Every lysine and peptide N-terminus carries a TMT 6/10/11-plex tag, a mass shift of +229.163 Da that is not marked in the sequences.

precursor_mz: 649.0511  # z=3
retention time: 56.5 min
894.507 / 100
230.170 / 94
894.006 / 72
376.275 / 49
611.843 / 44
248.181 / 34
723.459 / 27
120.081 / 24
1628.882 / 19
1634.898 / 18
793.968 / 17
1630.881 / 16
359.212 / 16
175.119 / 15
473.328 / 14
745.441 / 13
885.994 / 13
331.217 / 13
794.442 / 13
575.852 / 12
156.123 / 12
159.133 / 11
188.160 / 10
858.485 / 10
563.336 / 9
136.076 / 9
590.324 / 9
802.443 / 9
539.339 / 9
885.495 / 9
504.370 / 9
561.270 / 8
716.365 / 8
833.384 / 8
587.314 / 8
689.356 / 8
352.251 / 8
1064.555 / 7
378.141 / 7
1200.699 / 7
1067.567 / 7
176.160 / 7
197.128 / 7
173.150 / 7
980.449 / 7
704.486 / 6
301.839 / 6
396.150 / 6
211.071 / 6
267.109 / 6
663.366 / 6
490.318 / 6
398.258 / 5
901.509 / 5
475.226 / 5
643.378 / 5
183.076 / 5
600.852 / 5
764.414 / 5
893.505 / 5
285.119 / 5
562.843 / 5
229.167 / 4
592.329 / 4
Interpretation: EANAIKDALYK plus a sodium ion in place of a proton (+21.982 Da), site not determined 0.40
Measured neutral mass: 1944.131 Da
Ion assignments: 136.076: immonium Y | 230.170: tag ion | 331.217: a1 | 359.212: b1 | 376.275: y1 | 539.339: y2 | 600.852: y6-NH3(2+) | 611.843: b7(2+) | 643.378: parent-NH3(3+) | 723.459: y4 | 793.968: y10(2+) | 1200.699: y6-NH3

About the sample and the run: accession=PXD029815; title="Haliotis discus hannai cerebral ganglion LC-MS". Organism of origin: Haliotis discus hannai. Sample conditions: run type: fraction series; material: cerebral ganglion; time of day: 00:00 (group D) and 12:00 (group L) mixed in TMT set. Digestion: trypsin. The instrument was LTQ FT, and the fragmentation method was HCD.